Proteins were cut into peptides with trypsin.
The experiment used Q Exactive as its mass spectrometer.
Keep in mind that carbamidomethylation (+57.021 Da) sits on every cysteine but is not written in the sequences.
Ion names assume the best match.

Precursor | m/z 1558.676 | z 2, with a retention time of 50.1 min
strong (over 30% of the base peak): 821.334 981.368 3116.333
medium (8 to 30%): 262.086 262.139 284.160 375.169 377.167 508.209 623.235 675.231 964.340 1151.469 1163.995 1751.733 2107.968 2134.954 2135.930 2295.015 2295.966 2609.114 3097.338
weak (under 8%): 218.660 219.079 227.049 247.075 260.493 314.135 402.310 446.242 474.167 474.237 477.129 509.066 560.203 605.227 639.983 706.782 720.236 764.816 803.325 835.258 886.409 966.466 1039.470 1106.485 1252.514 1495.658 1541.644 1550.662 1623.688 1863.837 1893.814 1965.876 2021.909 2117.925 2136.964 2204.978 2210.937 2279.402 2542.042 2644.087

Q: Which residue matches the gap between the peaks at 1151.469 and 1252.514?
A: The gap is 101.045, which matches threonine (T), residue mass 101.048.

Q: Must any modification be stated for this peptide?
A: Nope.

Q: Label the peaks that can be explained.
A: 219.079 int(DM-CO), 247.075 int(DM), 262.086 b2, 262.139 y2, 314.135 int(PTD), 375.169 b3, 377.167 y3, 446.242 a4, 474.167 int(CPTD), 474.237 b4, 477.129 int(DMDD), 508.209 y4, 560.203 int(PTDMD), 605.227 y5-H2O, 623.235 y5, 675.231 int(PTDMDD), 803.325 y7-H2O, 821.334 y7, 964.340 y8-NH3, 981.368 y8, 1151.469 y10, 1252.514 y11, 1623.688 y14, 1751.733 b15, 1893.814 y16, 1965.876 b17, 2117.925 b19-H2O, 2210.937 y19, 2295.966 b20, 2542.042 y22, 2609.114 b23, 3116.333 prec

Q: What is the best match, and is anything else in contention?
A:
- TCLVTTDDTSENREELTGICPTDMDDK: confident, 99%

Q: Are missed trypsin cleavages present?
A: Missed after R13; count 1.

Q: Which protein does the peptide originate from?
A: L-ascorbate 6-phosphate lactonase (ulaG, A0A0B7GSZ2, Treponema phagedenis), residues 195 to 221.

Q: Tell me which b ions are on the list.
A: b2, b3, b4, b15, b17, b20 and b23.